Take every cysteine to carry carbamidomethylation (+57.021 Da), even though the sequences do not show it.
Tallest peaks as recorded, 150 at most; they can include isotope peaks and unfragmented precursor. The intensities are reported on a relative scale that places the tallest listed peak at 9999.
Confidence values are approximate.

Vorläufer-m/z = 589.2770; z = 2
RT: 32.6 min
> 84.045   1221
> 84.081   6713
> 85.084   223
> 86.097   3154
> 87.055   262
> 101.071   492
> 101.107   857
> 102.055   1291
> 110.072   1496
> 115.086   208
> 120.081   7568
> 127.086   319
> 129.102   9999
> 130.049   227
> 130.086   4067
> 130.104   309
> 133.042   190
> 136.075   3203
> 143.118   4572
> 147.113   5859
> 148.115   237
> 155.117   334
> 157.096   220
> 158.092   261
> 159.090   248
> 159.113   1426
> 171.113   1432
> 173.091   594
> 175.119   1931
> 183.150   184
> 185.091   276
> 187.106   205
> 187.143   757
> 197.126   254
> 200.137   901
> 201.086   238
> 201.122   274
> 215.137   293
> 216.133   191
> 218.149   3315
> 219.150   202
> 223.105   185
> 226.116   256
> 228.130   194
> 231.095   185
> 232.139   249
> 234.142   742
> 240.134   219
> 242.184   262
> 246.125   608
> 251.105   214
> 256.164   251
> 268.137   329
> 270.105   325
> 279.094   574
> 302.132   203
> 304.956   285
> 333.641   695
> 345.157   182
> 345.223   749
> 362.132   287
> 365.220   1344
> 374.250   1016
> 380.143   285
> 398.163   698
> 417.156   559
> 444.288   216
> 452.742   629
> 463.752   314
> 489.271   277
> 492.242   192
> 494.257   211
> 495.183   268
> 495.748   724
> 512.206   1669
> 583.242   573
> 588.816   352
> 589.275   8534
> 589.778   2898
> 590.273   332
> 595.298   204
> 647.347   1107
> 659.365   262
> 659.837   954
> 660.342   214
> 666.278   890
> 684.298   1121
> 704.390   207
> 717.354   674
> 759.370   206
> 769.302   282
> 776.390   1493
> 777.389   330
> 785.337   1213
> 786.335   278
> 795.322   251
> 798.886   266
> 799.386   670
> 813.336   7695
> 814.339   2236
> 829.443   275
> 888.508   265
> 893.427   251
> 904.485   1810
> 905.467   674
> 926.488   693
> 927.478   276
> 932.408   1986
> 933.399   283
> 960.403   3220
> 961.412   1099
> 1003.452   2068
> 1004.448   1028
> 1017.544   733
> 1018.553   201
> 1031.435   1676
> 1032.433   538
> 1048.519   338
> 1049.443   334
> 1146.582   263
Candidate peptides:
* (pyro)-QREDATEFAK, probability 99%
Modifications: cyclisation to pyroglutamate on the N-terminus
Explained intensity: 63%
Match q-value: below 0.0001
Source protein: 40S ribosomal protein S6 (DPMN_110450, A0A9D4KD07)
Neutral mass: 1176.539 Da
Order not fixed by the main ion series: Q1-R2, E3-D4
Peak identities:
ion	m/z
y1	147.113
y2	218.149
y3	365.220
y4	494.257
y5	595.298
b2	268.137
b4	512.206
b5	583.242
b6	684.298
b7	813.336
b8	960.403
b9	1031.435
y1-H2O	129.102
y1-NH3	130.086
y2-H2O	200.137
y2-NH3	201.122
y9-H2O	1048.519
b4-NH3	495.183
b6-H2O	666.278
b6-H2O^2+	333.641
b7-H2O	795.322
b7-H2O^2+	398.163
a1	84.045
a7	785.337
a8	932.408
p^2+	589.275
internal-ATE	302.132
imm. K-NH3	84.081
imm. Q	101.071
imm. K	101.107
imm. E	102.055
imm. F	120.081
imm. K-NH3 iso1	85.084
y1-H2O iso1	130.104
y1 iso1	148.115
p^2+ iso1	589.778
a7 iso1	786.335
b7 iso1	814.339
b8 iso1	961.412
b9 iso1	1032.433

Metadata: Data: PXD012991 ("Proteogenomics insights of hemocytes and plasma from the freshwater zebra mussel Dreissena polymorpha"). The sample is from Dreissena polymorpha. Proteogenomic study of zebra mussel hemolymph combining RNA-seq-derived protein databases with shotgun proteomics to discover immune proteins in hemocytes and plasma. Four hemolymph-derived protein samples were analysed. Protease for the digest: trypsin. The data come from Q Exactive.